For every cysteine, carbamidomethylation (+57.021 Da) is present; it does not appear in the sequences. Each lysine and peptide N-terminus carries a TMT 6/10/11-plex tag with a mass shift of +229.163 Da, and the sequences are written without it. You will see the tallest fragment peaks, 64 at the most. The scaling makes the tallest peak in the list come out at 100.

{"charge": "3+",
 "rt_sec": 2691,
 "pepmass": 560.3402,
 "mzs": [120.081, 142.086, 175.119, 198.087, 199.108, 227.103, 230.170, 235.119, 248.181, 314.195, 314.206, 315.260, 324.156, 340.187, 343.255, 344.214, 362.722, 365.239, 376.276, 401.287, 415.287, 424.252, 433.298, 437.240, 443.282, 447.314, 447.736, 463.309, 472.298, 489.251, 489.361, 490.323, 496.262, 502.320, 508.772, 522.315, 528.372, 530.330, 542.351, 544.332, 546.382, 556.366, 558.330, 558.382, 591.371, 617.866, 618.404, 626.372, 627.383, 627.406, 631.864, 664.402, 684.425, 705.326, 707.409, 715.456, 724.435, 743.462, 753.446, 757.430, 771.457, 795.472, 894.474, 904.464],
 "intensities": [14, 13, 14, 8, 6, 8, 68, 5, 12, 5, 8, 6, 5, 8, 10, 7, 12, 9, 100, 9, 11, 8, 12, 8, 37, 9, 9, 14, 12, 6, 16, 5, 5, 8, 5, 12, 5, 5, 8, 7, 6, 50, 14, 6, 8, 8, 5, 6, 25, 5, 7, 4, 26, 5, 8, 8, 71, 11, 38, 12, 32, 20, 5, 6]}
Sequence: GGVIAGSLAPPELIR
Estimated probability: 99%
Bond coverage: 12 of 14; Taxon: Rattus norvegicus; Precursor neutral mass: 1677.999 Da
Peaks accounted for:
  724.435 y6
  230.170 whole tag
  556.366 b4
  753.446 b7-H2O
  443.282 b3
  771.457 b7
  684.425 b6
  627.383 y5
  795.472 y7
  175.119 y1
  362.722 y6++
  743.462 a7
  415.287 a3
  401.287 y3
  227.103 int. PE
  707.409 y6-NH3
  340.187 int. PEL
  437.240 int. PPEL
  344.214 b2
  199.108 int. PE-CO
  627.406 b5
  314.195 y5++
  324.156 int. PPE
  530.330 y4
  528.372 a4

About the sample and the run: The sample was obtained from Rattus norvegicus. Sample conditions: material: whole brain. The protease used was trypsin. Instrument: Orbitrap Fusion, HCD.